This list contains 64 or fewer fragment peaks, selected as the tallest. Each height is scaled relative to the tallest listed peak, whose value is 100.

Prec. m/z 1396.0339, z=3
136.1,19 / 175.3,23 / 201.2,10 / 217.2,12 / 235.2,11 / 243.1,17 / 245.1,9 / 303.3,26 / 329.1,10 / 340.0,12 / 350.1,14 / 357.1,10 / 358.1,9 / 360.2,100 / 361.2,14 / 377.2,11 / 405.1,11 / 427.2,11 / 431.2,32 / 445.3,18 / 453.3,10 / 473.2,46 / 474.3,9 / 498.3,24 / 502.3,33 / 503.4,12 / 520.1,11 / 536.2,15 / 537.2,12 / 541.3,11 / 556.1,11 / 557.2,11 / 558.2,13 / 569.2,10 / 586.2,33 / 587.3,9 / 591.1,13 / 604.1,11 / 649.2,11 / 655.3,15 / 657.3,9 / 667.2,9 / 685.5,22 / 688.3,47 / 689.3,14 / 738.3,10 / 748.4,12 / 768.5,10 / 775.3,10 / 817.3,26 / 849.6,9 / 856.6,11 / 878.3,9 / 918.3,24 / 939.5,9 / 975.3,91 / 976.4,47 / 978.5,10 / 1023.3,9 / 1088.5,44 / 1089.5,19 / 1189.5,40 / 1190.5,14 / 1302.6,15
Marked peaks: 431.2 y3 +QQR; 502.3 y4 +A; 688.3 y5 +W; 817.3 y6 +E; 918.3 y7 +T; 975.3 y8 +G; 1088.5 y9 +L; 1189.5 y10 +T; 1302.6 y11 +L; 235.2 b2 +YA; 350.1 b3 +D; 536.2 b5 +AD; 649.2 b6 +L; 878.3 b8 +ND; 503.4 y4 iso1; 689.3 y5 iso1; 976.4 y8 iso1; 1089.5 y9 iso1; 1190.5 y10 iso1
Match: YADADLNDVTLHSEVSLPFDLLVNQNLTLGTEWAQQR
Chance of being right: 90%
Molecular formula: C185H285N49O62
Share of listed intensity explained: 43%
Precursor neutral mass: 4185.080 Da

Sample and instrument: Organism(s): Salmonella phage SPN3US. Recorded for this sample: material: cells; medium: M9CA medium with glucose. Digested with trypsin. Measurements were performed with Orbitrap Fusion Lumos as the instrument. Expect fragment mass errors of up to 0.5 m/z.